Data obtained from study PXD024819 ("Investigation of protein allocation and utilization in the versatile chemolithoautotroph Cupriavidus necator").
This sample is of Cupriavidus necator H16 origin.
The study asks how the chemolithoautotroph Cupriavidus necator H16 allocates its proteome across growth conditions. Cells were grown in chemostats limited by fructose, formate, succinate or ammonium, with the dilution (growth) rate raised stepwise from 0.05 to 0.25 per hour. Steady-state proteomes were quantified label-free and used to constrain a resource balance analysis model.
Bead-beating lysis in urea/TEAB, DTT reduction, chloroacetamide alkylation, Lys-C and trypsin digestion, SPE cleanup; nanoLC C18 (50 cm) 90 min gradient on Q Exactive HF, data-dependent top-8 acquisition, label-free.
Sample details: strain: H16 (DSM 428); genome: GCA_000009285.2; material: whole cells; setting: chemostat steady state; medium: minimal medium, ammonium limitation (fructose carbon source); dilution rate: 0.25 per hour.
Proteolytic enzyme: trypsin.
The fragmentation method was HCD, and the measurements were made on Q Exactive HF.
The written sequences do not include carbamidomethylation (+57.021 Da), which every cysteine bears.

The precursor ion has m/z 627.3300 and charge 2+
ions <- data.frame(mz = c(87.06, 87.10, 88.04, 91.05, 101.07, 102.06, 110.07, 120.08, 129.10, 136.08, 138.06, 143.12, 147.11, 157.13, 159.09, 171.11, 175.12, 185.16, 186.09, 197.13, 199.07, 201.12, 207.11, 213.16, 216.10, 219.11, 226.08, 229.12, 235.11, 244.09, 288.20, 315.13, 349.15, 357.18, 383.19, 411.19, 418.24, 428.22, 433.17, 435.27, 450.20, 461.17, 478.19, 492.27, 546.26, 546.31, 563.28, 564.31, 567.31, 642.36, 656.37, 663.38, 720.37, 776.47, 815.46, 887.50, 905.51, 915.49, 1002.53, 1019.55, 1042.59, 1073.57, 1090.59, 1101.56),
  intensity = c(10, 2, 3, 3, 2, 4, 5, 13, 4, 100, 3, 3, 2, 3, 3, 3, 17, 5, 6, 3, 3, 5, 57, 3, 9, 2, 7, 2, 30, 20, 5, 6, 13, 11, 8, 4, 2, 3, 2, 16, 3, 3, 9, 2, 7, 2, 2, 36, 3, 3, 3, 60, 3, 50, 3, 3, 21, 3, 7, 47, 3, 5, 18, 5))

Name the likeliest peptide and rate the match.
  YANELVEFIR, 0.99

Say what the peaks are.
Imm-N at 87.06, Imm-E at 102.06, Imm-F at 120.08, Imm-Y at 136.08, y1 at 175.12, int LV-CO at 185.16, int AN at 186.09, int VE-CO at 201.12, a2 at 207.11, int LV at 213.16, int NE-CO at 216.10, int NE-H2O at 226.08, int VE at 229.12, b2 at 235.11, int NE at 244.09, y2 at 288.20, int ANE at 315.13, b3 at 349.15, int NEL at 357.18, y3-NH3 at 418.24, int ANEL at 428.22, y3 at 435.27, a4 at 450.20, b4-NH3 at 461.17, b4 at 478.19, y4-H2O at 546.31, y4 at 564.31, y5 at 663.38, y6 at 776.47, y7-H2O at 887.50, y7 at 905.51, y8-NH3 at 1002.53, y8 at 1019.55, y9-NH3 at 1073.57, y9 at 1090.59

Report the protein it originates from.
Methylenetetrahydrofolate reductase (metF, Q0KF23), residues 113 to 122.